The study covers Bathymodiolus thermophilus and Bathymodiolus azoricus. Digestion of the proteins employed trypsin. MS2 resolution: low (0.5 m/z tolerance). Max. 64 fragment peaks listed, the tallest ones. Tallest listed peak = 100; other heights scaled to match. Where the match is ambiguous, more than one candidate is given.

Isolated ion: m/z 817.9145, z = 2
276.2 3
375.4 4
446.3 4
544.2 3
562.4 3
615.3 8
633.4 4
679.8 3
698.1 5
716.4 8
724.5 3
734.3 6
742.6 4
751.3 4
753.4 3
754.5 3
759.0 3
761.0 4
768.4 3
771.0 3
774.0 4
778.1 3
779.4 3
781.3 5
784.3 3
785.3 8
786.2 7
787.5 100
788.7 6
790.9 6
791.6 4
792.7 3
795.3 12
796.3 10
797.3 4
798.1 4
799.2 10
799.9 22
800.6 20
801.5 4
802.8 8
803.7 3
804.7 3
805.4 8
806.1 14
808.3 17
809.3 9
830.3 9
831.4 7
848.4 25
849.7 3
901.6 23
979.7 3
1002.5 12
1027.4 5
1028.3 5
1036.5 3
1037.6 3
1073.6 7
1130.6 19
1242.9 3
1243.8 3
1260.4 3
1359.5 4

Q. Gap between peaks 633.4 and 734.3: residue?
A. Subtraction gives 100.9, which matches the residue mass of threonine (T) (101.0).

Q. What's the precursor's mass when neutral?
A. 1633.814 Da, where the mass equals 2 times (m/z − 1.00728).

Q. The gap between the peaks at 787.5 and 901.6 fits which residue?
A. The separation is 114.1, consistent with asparagine (N) at residue mass 114.0.

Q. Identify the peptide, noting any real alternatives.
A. EFDIGATNPPFAVTR
Estimated confidence: secure

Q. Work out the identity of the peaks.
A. 276.2: y2, 375.4: y3, 446.3: y4, 544.2: b5-H2O, 615.3: b6-H2O, 633.4: b6, 679.8: y13++, 716.4: b7-H2O, 734.3: b7, 753.4: y14++, 787.5: y7, 788.7: y7 13C, 830.3: b8-H2O, 848.4: b8, 901.6: y8, 1002.5: y9, 1073.6: y10, 1130.6: y11, 1243.8: y12, 1260.4: b12, 1359.5: b13

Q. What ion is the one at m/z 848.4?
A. Ion b8 is the peak at m/z 848.4: the first 8 residues (EFDIGATN), charge 1+.

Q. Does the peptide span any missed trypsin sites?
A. The peptide contains none.

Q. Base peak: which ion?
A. Assignment for m/z 787.5: y7, i.e. the last 7 residues (PPFAVTR), charge 1+.